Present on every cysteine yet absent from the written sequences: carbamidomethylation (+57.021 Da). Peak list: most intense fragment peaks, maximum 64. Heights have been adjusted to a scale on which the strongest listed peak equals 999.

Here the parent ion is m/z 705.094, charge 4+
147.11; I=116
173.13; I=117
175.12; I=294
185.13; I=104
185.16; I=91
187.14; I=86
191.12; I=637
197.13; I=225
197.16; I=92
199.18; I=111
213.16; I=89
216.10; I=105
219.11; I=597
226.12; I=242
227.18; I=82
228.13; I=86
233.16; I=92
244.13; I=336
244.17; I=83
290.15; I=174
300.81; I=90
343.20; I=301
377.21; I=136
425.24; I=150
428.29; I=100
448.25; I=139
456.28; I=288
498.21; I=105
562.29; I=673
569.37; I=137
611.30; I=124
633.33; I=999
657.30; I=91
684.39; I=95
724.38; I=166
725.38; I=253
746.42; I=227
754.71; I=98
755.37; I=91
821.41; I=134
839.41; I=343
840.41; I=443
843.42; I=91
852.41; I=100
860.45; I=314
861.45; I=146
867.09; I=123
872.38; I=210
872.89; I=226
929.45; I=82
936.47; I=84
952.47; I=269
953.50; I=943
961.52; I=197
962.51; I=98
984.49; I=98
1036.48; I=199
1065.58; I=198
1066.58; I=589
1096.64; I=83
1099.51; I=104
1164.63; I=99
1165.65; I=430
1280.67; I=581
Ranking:
* FAAEHTIFASNTSSLQITNIANATTR with a calcium ion in place of two protons (+37.947 Da) (unlocalised)	0.40
Explained peaks: 175.12 (y1), 191.12 (a2), 219.11 (b2), 290.15 (b3), 343.20 (int. QIT), 377.21 (y3), 448.25 (y4), 456.28 (int. LQIT), 562.29 (y5), 633.33 (y6), 746.42 (y7), 860.45 (y8), 867.09 (y24+++), 1036.48 (b19++)

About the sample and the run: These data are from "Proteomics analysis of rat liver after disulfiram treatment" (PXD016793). Species: Rattus norvegicus. Sample details: strain: Sprague-Dawley; material: liver; treatment: disulfiram; dose: 100 mg/kg body weight; medium: standard diet; time: 12 weeks. For digestion, trypsin was used. These are HCD spectra acquired on Q Exactive.